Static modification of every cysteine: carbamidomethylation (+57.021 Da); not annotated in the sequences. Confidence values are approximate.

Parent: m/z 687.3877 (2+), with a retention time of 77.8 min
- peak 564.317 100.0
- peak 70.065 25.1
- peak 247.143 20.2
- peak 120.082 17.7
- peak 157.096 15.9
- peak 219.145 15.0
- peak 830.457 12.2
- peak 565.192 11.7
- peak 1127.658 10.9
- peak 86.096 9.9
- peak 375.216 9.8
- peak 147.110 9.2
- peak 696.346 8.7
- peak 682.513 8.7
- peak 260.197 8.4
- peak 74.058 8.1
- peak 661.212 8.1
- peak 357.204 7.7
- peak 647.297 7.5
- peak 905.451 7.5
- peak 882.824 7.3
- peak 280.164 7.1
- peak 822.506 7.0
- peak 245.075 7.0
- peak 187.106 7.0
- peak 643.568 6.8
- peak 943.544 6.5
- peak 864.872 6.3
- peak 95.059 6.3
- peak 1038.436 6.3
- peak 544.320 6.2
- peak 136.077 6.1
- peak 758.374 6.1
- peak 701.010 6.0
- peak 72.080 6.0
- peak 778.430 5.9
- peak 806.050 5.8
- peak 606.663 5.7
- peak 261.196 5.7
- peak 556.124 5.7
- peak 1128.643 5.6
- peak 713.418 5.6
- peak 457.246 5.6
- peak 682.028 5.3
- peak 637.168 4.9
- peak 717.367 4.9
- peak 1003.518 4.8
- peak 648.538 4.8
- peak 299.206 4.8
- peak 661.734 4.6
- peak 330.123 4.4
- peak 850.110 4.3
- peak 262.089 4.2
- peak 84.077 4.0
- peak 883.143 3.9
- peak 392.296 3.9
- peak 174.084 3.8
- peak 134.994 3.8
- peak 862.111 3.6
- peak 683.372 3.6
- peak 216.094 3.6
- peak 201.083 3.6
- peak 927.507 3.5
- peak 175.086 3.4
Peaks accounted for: 147.110 is y1, 260.197 is y2, 717.367 is y6, 830.457 is y7, 943.544 is y8, 564.317 is y10(2+), 247.143 is b2, 544.320 is b5, 219.145 is a2, 70.065 is imm P, 72.080 is imm V, 86.096 is imm L/I, 120.082 is imm F
Suggested sequence: FVPSLLNEVDLK
Certainty: firm, 99%
Alternatives: n/a
PTMs: none | Elemental formula: C64H104N14O19 | Calculated mass: 1372.7602 Da | Error: +0.5 ppm | Explained intensity: 44% | Protein match: glucuronokinase (L484_020582, W9S8V0) | Precursor neutral mass: 1372.761 Da | Residues whose order the peaks leave open: F1-V2, P3-S4, N7-D10

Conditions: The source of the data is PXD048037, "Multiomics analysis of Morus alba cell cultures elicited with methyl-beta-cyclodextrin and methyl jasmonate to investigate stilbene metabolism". Species of origin: Morus alba. Sample conditions: material: suspension culture cells; extract: total protein, phenol extraction, tryptic digest; time: 72 h. Proteins were subjected to digestion with trypsin. Recorded with CID fragmentation (instrument: 6550 iFunnel Q-TOF LC/MS).